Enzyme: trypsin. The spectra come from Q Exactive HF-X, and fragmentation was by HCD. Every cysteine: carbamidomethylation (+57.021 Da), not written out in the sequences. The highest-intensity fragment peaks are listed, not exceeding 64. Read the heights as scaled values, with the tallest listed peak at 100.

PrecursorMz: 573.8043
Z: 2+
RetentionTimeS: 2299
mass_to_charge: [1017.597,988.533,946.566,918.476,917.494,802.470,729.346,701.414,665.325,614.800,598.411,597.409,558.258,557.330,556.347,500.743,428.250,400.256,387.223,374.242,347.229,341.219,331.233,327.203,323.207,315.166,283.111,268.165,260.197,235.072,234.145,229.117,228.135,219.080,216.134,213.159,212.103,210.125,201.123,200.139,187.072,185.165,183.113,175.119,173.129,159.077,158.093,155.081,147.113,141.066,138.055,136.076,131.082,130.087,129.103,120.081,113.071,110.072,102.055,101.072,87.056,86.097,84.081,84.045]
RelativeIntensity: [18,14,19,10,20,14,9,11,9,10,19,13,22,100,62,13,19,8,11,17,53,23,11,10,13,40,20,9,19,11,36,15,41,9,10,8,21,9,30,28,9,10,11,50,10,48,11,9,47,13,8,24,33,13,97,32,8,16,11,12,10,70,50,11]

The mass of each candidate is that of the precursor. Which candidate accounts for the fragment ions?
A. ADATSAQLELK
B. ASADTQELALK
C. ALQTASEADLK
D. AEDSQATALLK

B (ASADTQELALK). Matched b and y ions: 4 for A, 8 for B, 2 for C and 2 for D.

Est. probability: 0.99
Annotation:
m/z 84.045: imm(E-H2O)
m/z 84.081: imm(K-NH3)
m/z 86.097: imm(L/I)
m/z 101.072: imm(Q)
m/z 102.055: imm(E)
m/z 129.103: y1-H2O
m/z 130.087: y1-NH3
m/z 131.082: a2
m/z 141.066: b2-H2O
m/z 147.113: y1
m/z 159.077: b2
m/z 212.103: b3-H2O
m/z 260.197: y2
m/z 331.233: y3
m/z 701.414: y6
m/z 802.470: y7
m/z 917.494: y8
m/z 988.533: y9